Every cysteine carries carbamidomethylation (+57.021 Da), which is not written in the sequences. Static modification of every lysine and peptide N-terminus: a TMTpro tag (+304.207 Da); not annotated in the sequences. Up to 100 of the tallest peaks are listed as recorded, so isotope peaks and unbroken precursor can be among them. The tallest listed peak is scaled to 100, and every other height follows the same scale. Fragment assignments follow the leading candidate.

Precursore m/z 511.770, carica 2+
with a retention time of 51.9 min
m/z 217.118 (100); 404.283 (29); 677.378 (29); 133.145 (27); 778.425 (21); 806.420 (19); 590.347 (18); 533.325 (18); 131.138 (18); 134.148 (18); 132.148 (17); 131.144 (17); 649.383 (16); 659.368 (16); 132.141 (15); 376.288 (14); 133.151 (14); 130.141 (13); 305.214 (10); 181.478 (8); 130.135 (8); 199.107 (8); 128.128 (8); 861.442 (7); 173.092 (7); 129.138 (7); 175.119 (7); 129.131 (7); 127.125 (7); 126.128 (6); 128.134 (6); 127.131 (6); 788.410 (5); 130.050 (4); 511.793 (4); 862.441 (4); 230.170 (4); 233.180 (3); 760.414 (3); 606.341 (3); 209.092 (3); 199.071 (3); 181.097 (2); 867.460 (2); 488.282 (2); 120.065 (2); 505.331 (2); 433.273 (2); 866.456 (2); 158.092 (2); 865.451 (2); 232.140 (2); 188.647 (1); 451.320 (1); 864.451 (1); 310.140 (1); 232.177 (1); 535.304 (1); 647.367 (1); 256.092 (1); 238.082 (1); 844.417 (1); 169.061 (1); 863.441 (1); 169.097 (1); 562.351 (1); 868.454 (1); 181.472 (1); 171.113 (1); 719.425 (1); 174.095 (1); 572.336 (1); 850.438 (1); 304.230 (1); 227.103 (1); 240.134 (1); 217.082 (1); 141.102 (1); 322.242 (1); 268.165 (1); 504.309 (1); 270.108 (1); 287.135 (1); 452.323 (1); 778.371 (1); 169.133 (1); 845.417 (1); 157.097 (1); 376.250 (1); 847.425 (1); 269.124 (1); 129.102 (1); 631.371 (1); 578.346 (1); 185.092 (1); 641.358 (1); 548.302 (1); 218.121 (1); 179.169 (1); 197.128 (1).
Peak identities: y1 +T 120.065 | y2 +P 217.118 | b1 +V 404.283 | b2 +E 533.325 | b3 +G 590.347 | b4 +S 677.378 | b5 +E 806.420 | y2-H2O 199.107 | b3-H2O 572.336 | b4-H2O 659.368 | b5-H2O 788.410 | a1 376.288 | a2 505.331 | a3 562.351 | a4 649.383 | a5 778.425 | internal SE-H2O 199.071 | internal EP-H2O 209.092 | internal SE 217.082 | internal EP 227.103 | tag ion 305.214 | tag reporter 126.128 | tag reporter 127.125 | tag reporter 127.131 | tag reporter 128.128 | tag reporter 128.134 | tag reporter 129.131 | tag reporter 129.138 | tag reporter 130.135 | tag reporter 130.141 | tag reporter 131.138 | tag reporter 131.144 | tag reporter 132.141 | tag reporter 132.148 | tag reporter 133.145 | tag reporter 133.151 | tag reporter 134.148 | y2 iso1 218.121
Likeliest peptide: VEGSEPT
Posterior probability: 0.99
Calculated mass: 1021.5252 Da | Share of listed intensity explained: 82% | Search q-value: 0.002 | Protein: Nucleolin (Ncl, P09405) | Species: Mus musculus | Precursor neutral mass: 1021.525 Da | Cleavage: one end was not made by the enzyme | Residues whose order the peaks leave open: none

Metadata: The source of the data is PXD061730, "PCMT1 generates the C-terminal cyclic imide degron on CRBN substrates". The study's record names Homo sapiens and Mus musculus. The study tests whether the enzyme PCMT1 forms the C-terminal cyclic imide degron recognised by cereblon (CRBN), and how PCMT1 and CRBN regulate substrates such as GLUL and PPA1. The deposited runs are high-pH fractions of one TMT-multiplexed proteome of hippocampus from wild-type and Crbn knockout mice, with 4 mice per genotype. Conditions of this sample: run type: fraction series; material: hippocampus; tmt channels: wild type and Crbn knockout mice (4 each); fraction: 4. Digestion enzyme: trypsin. Peptides were fragmented with HCD and the spectra were recorded on Orbitrap Eclipse.